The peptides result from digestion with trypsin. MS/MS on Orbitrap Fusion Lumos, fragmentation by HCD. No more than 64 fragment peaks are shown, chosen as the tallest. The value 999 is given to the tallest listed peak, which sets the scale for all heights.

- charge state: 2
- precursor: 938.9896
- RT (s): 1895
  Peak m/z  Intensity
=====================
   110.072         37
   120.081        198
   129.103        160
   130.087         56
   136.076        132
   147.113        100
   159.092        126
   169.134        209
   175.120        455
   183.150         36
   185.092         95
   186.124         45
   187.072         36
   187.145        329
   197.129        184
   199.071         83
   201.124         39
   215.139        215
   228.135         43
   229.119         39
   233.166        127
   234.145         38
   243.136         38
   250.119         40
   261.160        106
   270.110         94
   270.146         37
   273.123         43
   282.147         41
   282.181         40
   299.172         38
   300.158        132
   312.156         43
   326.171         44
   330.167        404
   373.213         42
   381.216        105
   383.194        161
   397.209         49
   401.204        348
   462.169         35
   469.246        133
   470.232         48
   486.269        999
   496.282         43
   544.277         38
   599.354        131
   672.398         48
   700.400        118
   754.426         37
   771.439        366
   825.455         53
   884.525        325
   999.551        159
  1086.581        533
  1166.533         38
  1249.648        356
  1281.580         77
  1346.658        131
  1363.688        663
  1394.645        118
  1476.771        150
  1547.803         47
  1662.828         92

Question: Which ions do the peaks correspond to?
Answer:
imm. Y: 136.076
y(1): 175.120
internal DA: 187.072
a(2): 187.145
b(2)-H2O: 197.129
internal LD-CO: 201.124
b(2): 215.139
internal IN: 228.135
internal LD: 229.119
y(2)-NH3: 273.123
internal AIN: 299.172
internal LDA: 300.158
b(3)-H2O: 312.156
b(3): 330.167
b(4)-H2O: 383.194
b(4): 401.204
y(4)-NH3: 469.246
y(4): 486.269
b(5)-H2O: 496.282
y(5): 599.354
y(6): 700.400
y(7): 771.439
y(8): 884.525
y(9): 999.551
y(10): 1086.581
y(11): 1249.648
y(12)-NH3: 1346.658
y(12): 1363.688
y(13): 1476.771
y(14): 1547.803
y(15): 1662.828

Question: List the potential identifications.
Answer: TLDAINYSDIATIPVDR 0.99